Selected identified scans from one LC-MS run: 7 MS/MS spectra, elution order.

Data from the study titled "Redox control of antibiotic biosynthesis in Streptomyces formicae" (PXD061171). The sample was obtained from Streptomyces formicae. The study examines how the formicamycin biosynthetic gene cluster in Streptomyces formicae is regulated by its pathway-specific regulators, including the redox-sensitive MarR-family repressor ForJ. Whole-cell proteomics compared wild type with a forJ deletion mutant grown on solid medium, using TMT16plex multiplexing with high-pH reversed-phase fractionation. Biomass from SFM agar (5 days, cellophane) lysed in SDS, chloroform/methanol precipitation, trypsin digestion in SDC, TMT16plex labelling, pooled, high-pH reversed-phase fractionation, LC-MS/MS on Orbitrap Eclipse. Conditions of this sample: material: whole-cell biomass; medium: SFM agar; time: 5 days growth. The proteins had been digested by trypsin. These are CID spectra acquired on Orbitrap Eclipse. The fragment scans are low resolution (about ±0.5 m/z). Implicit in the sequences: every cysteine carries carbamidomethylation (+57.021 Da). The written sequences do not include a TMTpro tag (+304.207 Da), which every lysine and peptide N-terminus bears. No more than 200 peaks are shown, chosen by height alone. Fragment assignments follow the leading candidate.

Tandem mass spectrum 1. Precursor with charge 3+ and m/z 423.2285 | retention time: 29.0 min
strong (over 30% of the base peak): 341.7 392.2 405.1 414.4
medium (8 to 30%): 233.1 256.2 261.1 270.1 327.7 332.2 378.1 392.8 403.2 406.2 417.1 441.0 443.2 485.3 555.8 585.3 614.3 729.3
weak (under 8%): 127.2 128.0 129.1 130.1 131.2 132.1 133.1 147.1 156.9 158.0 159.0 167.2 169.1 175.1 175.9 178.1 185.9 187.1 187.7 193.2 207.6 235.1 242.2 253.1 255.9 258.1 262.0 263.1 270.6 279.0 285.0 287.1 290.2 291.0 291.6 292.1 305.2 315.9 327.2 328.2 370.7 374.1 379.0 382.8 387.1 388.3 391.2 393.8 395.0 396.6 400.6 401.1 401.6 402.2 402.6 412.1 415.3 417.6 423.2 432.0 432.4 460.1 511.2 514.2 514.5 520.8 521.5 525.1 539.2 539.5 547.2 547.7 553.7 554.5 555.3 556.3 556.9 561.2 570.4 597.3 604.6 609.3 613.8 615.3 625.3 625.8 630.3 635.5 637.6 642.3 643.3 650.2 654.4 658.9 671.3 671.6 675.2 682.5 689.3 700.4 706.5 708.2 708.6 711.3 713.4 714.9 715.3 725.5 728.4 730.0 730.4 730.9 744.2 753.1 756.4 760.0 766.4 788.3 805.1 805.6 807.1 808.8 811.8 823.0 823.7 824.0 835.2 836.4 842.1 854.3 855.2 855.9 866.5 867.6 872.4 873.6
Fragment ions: 175.1 y1 +R, 414.4 y4 +PAA, 485.3 y5 +A, 614.3 y6 +E, 729.3 y7 +D, 402.2 b1 +P, 270.1 b2++ +H, 327.7 b3++ +D, 392.2 b4++ +E, 415.3 y4 isotope, 615.3 y6 isotope
Putative peptide: PHDEAPAAR [very high, 99%]
PTMs: only the fixed ones
Error: -0.4 ppm
Intensity explained: 31%
Cleavages seen: 6 of 8
Protein: Aldehyde dehydrogenase (KY5_2591, A0A291Q7D2)

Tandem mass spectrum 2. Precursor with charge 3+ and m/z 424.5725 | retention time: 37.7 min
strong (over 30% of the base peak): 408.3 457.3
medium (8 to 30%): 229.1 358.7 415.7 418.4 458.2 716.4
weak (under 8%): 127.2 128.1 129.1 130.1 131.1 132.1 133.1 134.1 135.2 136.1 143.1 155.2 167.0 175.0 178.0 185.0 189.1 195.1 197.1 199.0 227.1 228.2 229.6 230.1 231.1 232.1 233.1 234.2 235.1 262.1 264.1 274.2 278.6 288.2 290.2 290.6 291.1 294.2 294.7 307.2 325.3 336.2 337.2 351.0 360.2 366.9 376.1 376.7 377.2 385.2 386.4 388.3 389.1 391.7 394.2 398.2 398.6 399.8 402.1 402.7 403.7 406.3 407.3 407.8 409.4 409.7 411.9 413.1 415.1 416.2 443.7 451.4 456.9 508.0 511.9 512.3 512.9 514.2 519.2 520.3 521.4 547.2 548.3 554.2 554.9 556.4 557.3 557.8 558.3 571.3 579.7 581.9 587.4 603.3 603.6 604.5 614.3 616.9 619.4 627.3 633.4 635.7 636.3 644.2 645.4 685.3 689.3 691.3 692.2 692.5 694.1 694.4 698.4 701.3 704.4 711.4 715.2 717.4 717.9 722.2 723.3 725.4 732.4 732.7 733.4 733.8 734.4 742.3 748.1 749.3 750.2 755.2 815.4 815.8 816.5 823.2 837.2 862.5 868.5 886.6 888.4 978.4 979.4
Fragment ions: 360.2 y3 +GQR, 457.3 y4 +P, 229.1 y4++, 556.4 y5 +V, 278.6 y5++, 716.4 b5, 358.7 b5++, 815.4 b6 +V, 408.3 b6++, 406.3 a1, 418.4 precursor-H2O+++, 458.2 y4 isotope, 557.3 y5 isotope, 717.4 b5 isotope
Putative peptide: EPGGAVPGQR [high, 90%]
PTMs: only the fixed ones
Error: +0.2 ppm
Intensity explained: 51%
Cleavages seen: 3 of 9
Protein: Phospholipid/glycerol acyltransferase (KY5_4534, A0A291QD54)

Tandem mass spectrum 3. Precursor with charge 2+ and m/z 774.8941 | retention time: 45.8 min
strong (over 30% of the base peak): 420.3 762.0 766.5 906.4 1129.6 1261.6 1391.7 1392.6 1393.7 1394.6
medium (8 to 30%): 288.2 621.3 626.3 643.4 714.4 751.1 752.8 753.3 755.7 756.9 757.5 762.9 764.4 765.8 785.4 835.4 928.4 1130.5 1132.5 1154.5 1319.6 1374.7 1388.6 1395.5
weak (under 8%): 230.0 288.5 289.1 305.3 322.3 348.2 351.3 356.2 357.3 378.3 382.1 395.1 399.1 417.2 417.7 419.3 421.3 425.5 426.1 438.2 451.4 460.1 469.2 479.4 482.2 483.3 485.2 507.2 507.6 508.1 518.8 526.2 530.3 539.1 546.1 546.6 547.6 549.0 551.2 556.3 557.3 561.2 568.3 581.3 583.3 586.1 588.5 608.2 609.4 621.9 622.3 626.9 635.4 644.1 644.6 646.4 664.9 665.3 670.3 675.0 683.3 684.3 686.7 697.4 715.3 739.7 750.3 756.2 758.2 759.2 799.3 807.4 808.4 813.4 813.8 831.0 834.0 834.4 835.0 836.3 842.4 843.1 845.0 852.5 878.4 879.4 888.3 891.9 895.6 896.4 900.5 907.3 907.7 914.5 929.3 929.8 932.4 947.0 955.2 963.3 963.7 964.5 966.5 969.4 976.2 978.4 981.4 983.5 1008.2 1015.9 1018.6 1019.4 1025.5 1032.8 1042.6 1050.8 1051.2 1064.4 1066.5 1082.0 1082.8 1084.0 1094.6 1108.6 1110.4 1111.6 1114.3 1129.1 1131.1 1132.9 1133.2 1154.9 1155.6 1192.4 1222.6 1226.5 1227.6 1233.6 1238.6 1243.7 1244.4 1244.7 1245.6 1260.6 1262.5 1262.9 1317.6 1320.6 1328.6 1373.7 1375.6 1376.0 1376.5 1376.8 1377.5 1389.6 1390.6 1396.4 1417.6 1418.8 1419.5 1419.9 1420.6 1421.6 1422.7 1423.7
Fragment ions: 288.2 y2 +LR, 417.2 y3 +E, 643.4 y5 +PE, 714.4 y6 +A, 785.4 y7 +A, 914.5 y8 +E, 1042.6 y9 +Q, 1129.6 y10 +S, 420.3 b1 +D, 507.2 b2 +S, 635.4 b3 +Q, 764.4 b4 +E, 835.4 b5 +A, 906.4 b6 +A, 1132.5 b8 +PE, 1261.6 b9 +E, 1374.7 b10 +L, 626.3 y5-NH3, 697.4 y6-NH3, 1111.6 y10-H2O, 1244.7 b9-NH3, 765.8 precursor-H2O++, 421.3 b1 isotope, 715.3 y6 isotope, 836.3 b5 isotope, 907.3 b6 isotope, 1130.5 y10 isotope, 1245.6 b9-NH3 isotope, 1262.5 b9 isotope, 1375.6 b10 isotope
Putative peptide: DSQEAAPEELR [very high, 99%]
PTMs: only the fixed ones
Error: -1.0 ppm
Intensity explained: 36%
Cleavages seen: 9 of 10
Protein: Transcriptional regulator, MarR family (KY5_6678c, A0A291QJL1)

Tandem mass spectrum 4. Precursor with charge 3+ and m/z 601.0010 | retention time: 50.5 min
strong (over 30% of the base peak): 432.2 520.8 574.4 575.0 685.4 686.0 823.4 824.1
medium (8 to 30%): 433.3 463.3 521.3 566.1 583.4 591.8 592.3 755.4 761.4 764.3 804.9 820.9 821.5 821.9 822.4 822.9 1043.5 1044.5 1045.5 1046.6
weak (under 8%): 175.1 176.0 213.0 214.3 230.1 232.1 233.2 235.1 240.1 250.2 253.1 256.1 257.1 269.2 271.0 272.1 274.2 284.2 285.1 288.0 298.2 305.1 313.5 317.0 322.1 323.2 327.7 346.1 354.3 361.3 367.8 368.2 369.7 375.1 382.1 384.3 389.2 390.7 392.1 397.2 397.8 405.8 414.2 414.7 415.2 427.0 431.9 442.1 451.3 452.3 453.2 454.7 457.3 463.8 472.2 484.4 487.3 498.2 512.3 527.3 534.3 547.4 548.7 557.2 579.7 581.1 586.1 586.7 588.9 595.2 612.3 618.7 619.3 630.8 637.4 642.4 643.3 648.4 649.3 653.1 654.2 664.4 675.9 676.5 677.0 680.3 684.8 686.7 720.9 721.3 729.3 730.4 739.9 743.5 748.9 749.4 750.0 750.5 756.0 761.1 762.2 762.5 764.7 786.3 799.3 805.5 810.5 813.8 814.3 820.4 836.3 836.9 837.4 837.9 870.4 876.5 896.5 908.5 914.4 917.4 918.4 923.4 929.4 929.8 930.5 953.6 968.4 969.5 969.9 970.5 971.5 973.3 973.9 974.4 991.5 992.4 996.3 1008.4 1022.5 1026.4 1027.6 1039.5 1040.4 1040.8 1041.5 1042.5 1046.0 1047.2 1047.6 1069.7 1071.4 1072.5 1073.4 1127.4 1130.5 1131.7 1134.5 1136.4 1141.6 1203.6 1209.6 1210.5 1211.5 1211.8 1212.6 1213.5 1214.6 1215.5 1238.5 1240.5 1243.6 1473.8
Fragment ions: 432.2 y4, 547.4 y5 +D, 648.4 y6 +T, 761.4 y7 +I, 876.5 y8 +D, 991.5 y9 +D, 574.4 y10++ +R, 442.1 b1 +H, 810.5 b4 +VLR, 463.3 b5++ +D, 520.8 b6++ +D, 685.4 b9++ +ITD, 720.9 b10++ +A, 764.3 b11++ +S, 755.4 b11-H2O++, 804.9 b12-H2O++, 433.3 y4 isotope, 649.3 y6 isotope, 992.4 y9 isotope
Putative peptide: HVLRDDITDASVR [very high, 99%]
PTMs: only the fixed ones
Error: -0.2 ppm
Intensity explained: 31%
Cleavages seen: 10 of 12
Protein: Aminodeoxychorismate lyase (KY5_2538, A0A291Q7P6)

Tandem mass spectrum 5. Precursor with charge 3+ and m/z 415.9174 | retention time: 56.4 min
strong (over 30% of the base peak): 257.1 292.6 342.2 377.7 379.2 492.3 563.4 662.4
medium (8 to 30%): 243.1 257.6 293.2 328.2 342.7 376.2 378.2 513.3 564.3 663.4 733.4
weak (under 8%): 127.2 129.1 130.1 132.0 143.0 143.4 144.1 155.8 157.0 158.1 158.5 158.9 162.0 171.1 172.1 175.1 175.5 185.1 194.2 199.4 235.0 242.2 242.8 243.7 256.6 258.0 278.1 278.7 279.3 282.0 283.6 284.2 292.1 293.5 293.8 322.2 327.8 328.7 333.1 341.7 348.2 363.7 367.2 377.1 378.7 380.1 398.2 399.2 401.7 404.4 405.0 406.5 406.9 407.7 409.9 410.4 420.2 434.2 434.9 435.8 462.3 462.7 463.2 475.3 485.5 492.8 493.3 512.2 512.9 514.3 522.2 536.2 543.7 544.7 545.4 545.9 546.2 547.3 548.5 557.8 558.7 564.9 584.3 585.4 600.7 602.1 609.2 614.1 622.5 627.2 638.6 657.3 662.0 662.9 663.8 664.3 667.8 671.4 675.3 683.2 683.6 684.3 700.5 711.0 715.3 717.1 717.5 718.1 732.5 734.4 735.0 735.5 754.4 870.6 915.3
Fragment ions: 322.2 y2 +FR, 379.2 y3 +G, 492.3 y4 +L, 563.4 y5 +A, 662.4 y6 +V, 733.4 y7 +A, 376.2 b1 +A, 513.3 b2 +H, 257.1 b2++, 584.3 b3 +A, 292.6 b3++, 342.2 b4++ +V, 377.7 b5++ +A, 434.2 b6++ +L, 462.7 b7++ +G, 377.1 b1 isotope, 380.1 y3 isotope, 514.3 b2 isotope, 564.3 y5 isotope, 585.4 b3 isotope, 734.4 y7 isotope
Putative peptide: AHAVALGFR [very high, 99%]
PTMs: only the fixed ones
Error: -0.8 ppm
Intensity explained: 76%
Cleavages seen: 7 of 8
Protein: DNA-binding response regulator, LuxR family (KY5_4856, A0A291QEG1)

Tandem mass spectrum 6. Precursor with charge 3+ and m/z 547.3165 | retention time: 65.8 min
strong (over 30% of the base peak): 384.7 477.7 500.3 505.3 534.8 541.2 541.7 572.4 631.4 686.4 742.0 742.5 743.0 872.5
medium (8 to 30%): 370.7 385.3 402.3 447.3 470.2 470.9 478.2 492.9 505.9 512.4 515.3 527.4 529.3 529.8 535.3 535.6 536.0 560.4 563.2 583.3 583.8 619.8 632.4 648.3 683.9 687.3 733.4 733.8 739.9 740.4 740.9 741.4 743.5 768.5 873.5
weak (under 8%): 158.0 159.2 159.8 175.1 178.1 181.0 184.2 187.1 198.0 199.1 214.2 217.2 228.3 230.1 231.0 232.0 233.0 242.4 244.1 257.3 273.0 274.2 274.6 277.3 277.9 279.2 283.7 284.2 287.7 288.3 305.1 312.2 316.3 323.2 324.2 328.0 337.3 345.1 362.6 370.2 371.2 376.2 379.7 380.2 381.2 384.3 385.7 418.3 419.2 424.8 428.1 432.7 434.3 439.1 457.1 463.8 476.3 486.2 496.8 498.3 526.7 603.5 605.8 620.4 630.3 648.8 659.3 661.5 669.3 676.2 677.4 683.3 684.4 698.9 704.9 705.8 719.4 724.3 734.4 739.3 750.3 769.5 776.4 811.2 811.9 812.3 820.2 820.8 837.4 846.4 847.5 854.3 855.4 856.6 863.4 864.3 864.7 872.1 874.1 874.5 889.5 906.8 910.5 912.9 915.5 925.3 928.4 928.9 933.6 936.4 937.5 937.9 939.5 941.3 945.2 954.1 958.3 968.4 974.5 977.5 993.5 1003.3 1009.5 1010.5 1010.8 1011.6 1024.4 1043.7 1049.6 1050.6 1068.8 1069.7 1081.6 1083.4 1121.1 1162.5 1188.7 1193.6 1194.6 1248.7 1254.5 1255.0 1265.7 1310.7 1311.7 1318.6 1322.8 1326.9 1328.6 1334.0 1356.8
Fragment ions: 175.1 y1 +R, 402.3 y4 +GAV, 515.3 y5 +L, 572.4 y6 +G, 686.4 y7 +N, 872.5 y8 +W, 1009.5 y9 +H, 505.3 y9++, 541.2 y10++ +A, 447.3 b2 +AA, 560.4 b3 +L, 631.4 b4 +A, 768.5 b5 +H, 384.7 b5++, 477.7 b6++ +W, 534.8 b7++ +N, 563.2 b8++ +G, 619.8 b9++ +L, 648.3 b10++ +G, 683.9 b11++ +A, 733.4 b12++ +V, 384.3 y4-H2O, 498.3 y5-NH3, 669.3 y7-NH3, 541.7 precursor-H2O+++, 159.2 imm(W), 632.4 b4 isotope, 687.3 y7 isotope, 769.5 b5 isotope, 873.5 y8 isotope, 1010.5 y9 isotope
Putative peptide: AALAHWNGLGAVR [very high, 99%]
PTMs: only the fixed ones
Error: -0.1 ppm
Intensity explained: 53%
Cleavages seen: 11 of 12
Protein: Putative phosphotransferase (KY5_5845c, A0A291QHE1)

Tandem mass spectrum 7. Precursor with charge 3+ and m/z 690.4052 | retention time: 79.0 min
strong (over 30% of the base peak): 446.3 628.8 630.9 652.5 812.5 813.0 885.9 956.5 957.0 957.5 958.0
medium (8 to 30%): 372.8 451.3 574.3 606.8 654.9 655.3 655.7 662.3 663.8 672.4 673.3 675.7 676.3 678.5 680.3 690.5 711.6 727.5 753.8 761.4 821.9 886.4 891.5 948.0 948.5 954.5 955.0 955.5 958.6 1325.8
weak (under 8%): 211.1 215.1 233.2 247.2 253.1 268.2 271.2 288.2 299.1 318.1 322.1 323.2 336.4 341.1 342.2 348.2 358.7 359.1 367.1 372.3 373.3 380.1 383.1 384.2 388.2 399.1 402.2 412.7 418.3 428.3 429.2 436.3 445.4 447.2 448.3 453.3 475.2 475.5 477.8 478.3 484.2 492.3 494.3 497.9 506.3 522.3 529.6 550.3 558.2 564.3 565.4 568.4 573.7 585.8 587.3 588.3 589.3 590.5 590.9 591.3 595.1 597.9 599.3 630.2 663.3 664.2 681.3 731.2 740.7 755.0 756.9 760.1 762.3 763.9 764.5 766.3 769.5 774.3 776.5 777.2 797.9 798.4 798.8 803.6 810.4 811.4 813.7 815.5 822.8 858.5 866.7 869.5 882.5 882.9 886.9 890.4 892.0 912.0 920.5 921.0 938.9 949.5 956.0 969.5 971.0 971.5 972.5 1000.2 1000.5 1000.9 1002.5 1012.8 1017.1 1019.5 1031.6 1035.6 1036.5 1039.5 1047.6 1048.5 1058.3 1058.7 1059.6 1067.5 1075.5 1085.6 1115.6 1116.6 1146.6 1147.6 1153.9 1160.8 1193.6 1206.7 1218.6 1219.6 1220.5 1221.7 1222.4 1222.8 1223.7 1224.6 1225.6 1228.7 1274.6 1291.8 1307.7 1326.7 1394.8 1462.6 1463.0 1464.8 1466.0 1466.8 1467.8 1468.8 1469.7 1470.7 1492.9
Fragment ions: 446.3 y4, 761.4 y7 +LSD, 890.4 y8 +E, 1058.7 y10 +PA, 1115.6 y11 +G, 1325.8 y13 +PL, 663.8 y13++, 372.8 b4++, 954.5 b6 +PL, 590.5 b9++ +GPA, 655.3 b10++ +E, 711.6 b11++ +L, 812.5 b13++ +SD, 891.5 b15++ +GT, 948.0 b16++ +L, 428.3 y4-H2O, 727.5 b4-NH3, 447.2 y4 isotope, 762.3 y7 isotope, 1059.6 y10 isotope, 1116.6 y11 isotope, 1326.7 y13 isotope
Putative peptide: GLLRPLGPAELSDGTLR [very high, 99%]
PTMs: only the fixed ones
Error: -1.3 ppm
Intensity explained: 23%
Cleavages seen: 9 of 16
Protein: Putative RecF protein (KY5_1621, A0A291Q4L9)